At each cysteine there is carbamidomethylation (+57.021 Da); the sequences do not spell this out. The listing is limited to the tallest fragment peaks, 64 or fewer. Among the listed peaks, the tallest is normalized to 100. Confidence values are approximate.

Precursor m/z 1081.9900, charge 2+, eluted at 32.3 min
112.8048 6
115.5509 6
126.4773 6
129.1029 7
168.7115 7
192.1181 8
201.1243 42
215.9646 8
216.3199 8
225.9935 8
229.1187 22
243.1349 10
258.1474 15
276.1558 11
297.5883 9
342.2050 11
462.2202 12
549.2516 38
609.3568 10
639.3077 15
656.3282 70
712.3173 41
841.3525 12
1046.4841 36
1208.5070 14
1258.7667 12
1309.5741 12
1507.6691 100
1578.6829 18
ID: DIIENAPTTHTEEYSGEEK (prob. 99%)
Modified residues: none
Monoisotopic mass: 2161.9651 Da
Precursor mass error: +0.1 ppm
Share of listed intensity explained: 78%
Residues whose order the peaks leave open: D1-I2, E4-N5, P7-T8, H10-E12, G16-E17, E18-K19
Fragment matches: y2 +EK (276.1558) | y4 +GE (462.2202) | y5 +S (549.2516) | y6 +Y (712.3173) | y7 +E (841.3525) | y10 +HTE (1208.5070) | y11 +T (1309.5741) | y13 +PT (1507.6691) | y14 +A (1578.6829) | b2 +DI (229.1187) | b3 +I (342.2050) | b6 +ENA (656.3282) | y1-H2O (129.1029) | y2-H2O (258.1474) | b6-NH3 (639.3077) | a2 (201.1243) | IE internal (243.1349)

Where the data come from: Material from Homo sapiens was analysed. Fragmentation by HCD.